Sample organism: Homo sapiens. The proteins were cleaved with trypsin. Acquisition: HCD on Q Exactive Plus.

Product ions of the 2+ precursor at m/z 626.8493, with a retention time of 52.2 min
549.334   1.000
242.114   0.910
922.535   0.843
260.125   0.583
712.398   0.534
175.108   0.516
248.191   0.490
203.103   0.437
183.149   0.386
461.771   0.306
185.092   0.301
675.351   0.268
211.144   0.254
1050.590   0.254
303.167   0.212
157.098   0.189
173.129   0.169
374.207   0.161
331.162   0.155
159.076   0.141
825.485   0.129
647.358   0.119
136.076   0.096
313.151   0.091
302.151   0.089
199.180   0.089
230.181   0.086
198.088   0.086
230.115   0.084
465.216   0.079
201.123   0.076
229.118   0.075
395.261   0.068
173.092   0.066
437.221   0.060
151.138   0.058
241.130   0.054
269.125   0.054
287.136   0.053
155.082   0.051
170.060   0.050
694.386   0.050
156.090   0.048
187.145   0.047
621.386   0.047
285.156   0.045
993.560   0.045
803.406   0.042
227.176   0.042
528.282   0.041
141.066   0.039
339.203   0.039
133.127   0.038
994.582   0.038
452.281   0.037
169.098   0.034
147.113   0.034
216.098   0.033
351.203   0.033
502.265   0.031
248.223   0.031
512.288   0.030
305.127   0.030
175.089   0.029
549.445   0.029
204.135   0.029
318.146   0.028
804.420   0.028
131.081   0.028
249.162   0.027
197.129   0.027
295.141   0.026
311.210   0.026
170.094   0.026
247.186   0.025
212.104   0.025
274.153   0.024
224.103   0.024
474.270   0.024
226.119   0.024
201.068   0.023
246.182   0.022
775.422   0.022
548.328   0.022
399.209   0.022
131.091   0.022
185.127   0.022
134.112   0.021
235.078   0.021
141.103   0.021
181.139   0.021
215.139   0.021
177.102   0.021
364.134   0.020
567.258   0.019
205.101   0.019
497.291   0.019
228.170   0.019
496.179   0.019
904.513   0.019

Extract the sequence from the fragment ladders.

With m/z 626.8493 and charge 2+, the precursor has a neutral mass of 1251.684 Da.

y-ion series, C-terminus onward, starting at 19.018 (water plus a proton):
y1 151.138: +132.120 = K(+4.03)
y2 248.191: +97.053 = P
y3 395.261: +147.070 = F
y4 452.281: +57.020 = G
y5 549.334: +97.053 = P
y6 712.398: +163.064 = Y
y7 825.485: +113.087 = L/I
y8 922.535: +97.050 = P
y(n) 1050.590: +128.055 = possibly Q, or A + G (order not shown)
Remainder from the last y ion to MH+: 202.10 = tentatively T + T

b ions: N-terminus first, starting mass one proton (1.007):
b2 203.103: +202.096 = possibly A + M, or C + V, or T + T (order not shown)
b3 260.125: +57.022 = G
b4 331.162: +71.037 = A

What the steps support is (202.096 Da)GAPLYPGFPK[Label:2H(4)]; they leave the rest open. Each L may be isoleucine.

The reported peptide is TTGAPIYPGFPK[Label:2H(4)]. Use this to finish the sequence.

The gap of 202.096 is TT, calculated 202.095.
Total: 1251.680 Da calculated, 1251.684 Da from the precursor.

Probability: 99%
Peak annotations:
549.334  y5+
242.114  b3-H2O+
922.535  y8+
260.125  b3+
712.398  y6+
175.108  a2+
248.191  y2+
203.103  b2+
183.149  PI-CO internal
461.771  y8++
185.092  b2-H2O+
675.351  PIYPGF internal
211.144  PI internal
1050.590  y10+
303.167  a4+
374.207  PIY internal
331.162  b4+
159.076  TG internal
825.485  y7+
136.076  immonium Y
313.151  b4-H2O+
302.151  PGF internal
230.181  y2-H2O+
230.115  TGA internal
465.216  YPGF internal
395.261  y3+
151.138  y1+
155.082  PG internal
528.282  PIYPG internal
141.066  TG-H2O internal
339.203  GAPI internal
133.127  y1-H2O+
452.281  y4+
169.098  AP internal
318.146  YPG internal
131.081  TG-CO internal
212.104  TGA-H2O internal
226.119  GAP internal
134.112  y1-NH3+
141.103  AP-CO internal
497.291  y9++